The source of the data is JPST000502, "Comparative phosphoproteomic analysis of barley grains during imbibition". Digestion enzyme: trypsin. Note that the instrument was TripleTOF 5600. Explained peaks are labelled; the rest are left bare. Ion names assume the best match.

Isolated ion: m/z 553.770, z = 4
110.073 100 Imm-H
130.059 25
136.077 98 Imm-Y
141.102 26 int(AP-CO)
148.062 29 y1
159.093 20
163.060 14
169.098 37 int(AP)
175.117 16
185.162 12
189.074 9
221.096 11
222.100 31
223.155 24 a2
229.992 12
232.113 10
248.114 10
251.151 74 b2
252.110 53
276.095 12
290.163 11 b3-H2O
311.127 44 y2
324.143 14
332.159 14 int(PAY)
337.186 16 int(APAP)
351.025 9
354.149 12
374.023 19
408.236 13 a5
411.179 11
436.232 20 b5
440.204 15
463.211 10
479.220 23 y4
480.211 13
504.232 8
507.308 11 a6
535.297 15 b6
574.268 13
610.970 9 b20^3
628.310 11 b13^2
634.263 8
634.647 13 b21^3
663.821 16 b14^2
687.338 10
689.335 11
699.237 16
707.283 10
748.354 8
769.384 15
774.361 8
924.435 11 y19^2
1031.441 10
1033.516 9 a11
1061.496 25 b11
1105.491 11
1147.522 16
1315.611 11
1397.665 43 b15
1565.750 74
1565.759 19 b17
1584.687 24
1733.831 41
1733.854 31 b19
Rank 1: HLGGAVSSSQHHGAAPAPAPAYE (near certain, 99%)
Mods: none
Theoretical neutral mass: 2211.0457 Da
Cleavages seen: 13 of 22
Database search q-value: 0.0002
Observed mass: 2211.051 Da